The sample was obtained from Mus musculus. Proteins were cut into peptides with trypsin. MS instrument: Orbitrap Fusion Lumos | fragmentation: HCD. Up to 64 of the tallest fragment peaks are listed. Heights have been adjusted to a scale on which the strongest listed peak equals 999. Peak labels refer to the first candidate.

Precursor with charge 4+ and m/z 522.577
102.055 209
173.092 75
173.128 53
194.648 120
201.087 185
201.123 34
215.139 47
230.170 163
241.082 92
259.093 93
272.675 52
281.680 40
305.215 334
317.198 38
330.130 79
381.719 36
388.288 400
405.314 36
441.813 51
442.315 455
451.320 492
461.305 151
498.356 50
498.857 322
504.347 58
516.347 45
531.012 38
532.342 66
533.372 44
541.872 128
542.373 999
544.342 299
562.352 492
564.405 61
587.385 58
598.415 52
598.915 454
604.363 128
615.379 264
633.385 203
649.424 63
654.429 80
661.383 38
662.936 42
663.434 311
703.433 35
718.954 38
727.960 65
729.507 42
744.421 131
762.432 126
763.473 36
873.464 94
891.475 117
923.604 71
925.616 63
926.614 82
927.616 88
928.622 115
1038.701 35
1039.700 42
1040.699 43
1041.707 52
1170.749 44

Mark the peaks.
* 451.320 = y1 +K[TMTpro]
* 442.315 = y2^2 +K[TMTpro]
* 498.857 = y3^2 +L
* 542.373 = y4^2 +S
* 598.915 = y5^2 +L
* 663.434 = y6^2 +E
* 727.960 = y7^2 +E
* 763.473 = y8^2 +A
* 562.352 = b2 +EK[TMTpro]
* 281.680 = b2^2
* 633.385 = b3 +A
* 317.198 = b3^2
* 762.432 = b4 +E
* 381.719 = b4^2
* 891.475 = b5 +E
* 533.372 = y4-H2O^2
* 654.429 = y6-H2O^2
* 718.954 = y7-H2O^2
* 544.342 = b2-H2O
* 272.675 = b2-H2O^2
* 615.379 = b3-H2O
* 744.421 = b4-H2O
* 873.464 = b5-H2O
* 102.055 = a1
* 173.092 = int(AE-CO)
* 173.128 = int(LS-CO)
* 201.087 = int(AE)
* 201.123 = int(LS)
* 241.082 = int(EE-H2O)
* 259.093 = int(EE)
* 330.130 = int(AEE)
* 504.347 = int(K[TMTpro]A)
* 305.215 = whole tag

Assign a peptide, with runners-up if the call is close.
1) EK[TMTpro]AEELSLK[TMTpro]K[TMTpro] (99%)

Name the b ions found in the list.
b2, b3, b4 and b5.

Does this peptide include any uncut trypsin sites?
2 left uncut: after K2 and K9.

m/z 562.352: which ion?
Ion b2 is the peak at m/z 562.352: the first 2 residues (EK), charge 1+.